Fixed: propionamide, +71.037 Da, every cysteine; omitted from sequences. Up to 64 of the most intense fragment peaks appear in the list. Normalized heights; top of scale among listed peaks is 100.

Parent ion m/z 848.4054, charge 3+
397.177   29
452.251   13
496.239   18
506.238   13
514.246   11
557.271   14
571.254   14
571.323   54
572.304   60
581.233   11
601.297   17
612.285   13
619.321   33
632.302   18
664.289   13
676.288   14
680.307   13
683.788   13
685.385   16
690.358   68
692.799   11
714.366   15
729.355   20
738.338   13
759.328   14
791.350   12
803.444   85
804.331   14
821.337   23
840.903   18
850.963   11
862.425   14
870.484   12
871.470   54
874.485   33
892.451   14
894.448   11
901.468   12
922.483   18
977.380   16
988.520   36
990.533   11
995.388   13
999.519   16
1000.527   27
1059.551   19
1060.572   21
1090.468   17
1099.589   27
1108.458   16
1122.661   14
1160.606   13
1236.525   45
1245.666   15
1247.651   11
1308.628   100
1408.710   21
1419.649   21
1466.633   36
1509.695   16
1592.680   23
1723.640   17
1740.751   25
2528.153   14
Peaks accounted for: 803.444 y7; 690.358 y6; 1236.525 b10; 1466.633 b12-H2O; 988.520 y9; 619.321 y5; 874.485 y8; 1740.751 b15; 821.337 b7; 1059.551 y10; 1090.468 b9-H2O; 977.380 b8-H2O; 1108.458 b9; 683.788 b11-NH3^2; 506.238 y4; 1160.606 y11; 995.388 b8
ID: EGM(ox)TKEECLQFTANALALAMER - very strong
Calculated mass: 2542.1866 Da
Precursor error: +3.1 ppm
Share of listed intensity explained: 35%
Cleavages seen: 12 of 21
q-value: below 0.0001
From protein: Proteasome subunit beta type-6 (PSMB6, P28072)
Position in protein: 179-200
Protein's organism: Homo sapiens
Neutral mass: 2542.194 Da
Order taken from the database: E1-E7, A19-R22

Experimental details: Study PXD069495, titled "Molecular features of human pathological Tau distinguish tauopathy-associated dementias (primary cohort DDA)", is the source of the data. Material from Homo sapiens was analysed. Proteolysis: trypsin. Run on timsTOF Pro.